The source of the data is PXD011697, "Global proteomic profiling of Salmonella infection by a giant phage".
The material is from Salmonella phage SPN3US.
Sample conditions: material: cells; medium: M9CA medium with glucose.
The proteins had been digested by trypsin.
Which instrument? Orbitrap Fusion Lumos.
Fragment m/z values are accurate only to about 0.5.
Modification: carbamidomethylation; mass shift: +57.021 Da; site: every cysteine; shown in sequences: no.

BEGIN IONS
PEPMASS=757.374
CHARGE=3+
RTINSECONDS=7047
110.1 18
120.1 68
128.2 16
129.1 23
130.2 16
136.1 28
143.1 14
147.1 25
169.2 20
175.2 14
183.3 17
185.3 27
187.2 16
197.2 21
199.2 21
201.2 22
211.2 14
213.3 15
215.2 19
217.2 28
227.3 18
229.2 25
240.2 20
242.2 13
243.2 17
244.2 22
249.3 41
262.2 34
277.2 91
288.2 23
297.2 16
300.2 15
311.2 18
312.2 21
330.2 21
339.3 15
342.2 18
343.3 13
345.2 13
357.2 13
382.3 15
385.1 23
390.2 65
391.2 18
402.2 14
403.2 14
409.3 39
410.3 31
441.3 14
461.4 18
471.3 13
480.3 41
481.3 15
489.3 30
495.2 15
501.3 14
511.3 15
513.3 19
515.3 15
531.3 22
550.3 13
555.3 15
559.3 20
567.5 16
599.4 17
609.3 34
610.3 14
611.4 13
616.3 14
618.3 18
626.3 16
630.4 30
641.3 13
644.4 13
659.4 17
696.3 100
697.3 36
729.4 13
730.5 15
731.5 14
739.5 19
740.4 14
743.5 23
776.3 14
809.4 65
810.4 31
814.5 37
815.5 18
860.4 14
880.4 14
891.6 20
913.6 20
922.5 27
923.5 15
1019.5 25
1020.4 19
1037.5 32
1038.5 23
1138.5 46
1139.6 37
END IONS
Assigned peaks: 147.1 y1, 262.2 y2, 409.3 y3, 480.3 y4, 609.3 y5, 696.3 y6, 809.4 y7, 922.5 y8, 1037.5 y9, 1138.5 y10, 626.3 y11++, 891.6 y16++, 277.2 b2, 390.2 b3, 489.3 b4, 618.3 b5, 776.3 b7, 1019.5 b9, 129.1 y1-H2O, 244.2 y2-H2O, 471.3 b4-H2O, 249.3 a2, 120.1 imm F, 481.3 y4 isotope, 610.3 y5 isotope, 697.3 y6 isotope, 810.4 y7 isotope, 923.5 y8 isotope, 1020.4 b9 isotope, 1038.5 y9 isotope, 1139.6 y10 isotope
Peptide: FELVEGTDQITDLLSEAFDK (0.99)
Modifications: none
Calculated mass: 2269.1002 Da
Bond coverage: 16 of 19
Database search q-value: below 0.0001
Source protein: Uncharacterized protein (SPN3US_0212, G5DEV5)
Species: Salmonella phage
Neutral mass: 2269.100 Da
Order taken from the database: F1-E2, G6-T7, D8-Q9